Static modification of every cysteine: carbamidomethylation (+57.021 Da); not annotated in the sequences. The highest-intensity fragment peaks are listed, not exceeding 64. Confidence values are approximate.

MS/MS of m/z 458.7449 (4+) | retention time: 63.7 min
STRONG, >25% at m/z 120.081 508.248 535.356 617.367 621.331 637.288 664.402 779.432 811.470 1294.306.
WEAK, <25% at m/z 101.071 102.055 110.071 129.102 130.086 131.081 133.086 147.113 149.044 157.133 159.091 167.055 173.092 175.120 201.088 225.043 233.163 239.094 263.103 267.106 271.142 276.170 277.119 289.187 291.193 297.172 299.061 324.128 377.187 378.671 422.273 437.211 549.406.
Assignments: 147.113 (y1), 422.273 (y3), 535.356 (y4), 664.402 (y5), 811.470 (y6), 508.248 (b5), 621.331 (b6), 129.102 (y1-H2O), 130.086 (y1-NH3), 157.133 (a2), 173.092 (AE-CO internal), 201.088 (AE internal), 267.106 (EH internal), 276.170 (FK internal), 324.128 (EHG internal), 437.211 (IEHG internal), 102.055 (imm E), 110.071 (imm H), 120.081 (imm F)
Rank 1: AIEHGLAEEAFEIFKK
Certainty: 0.90
Elemental formula: C85H130N20O25 | Calculated mass: 1830.9516 Da | Mass error: -0.6 ppm | Matched intensity: 53% | Bonds covered: 7 of 15 | Measured neutral mass: 1830.950 Da

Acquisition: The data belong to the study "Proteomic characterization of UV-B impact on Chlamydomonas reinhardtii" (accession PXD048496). Species of origin: Chlamydomonas reinhardtii. The peptides result from digestion with trypsin. Run on Q Exactive HF.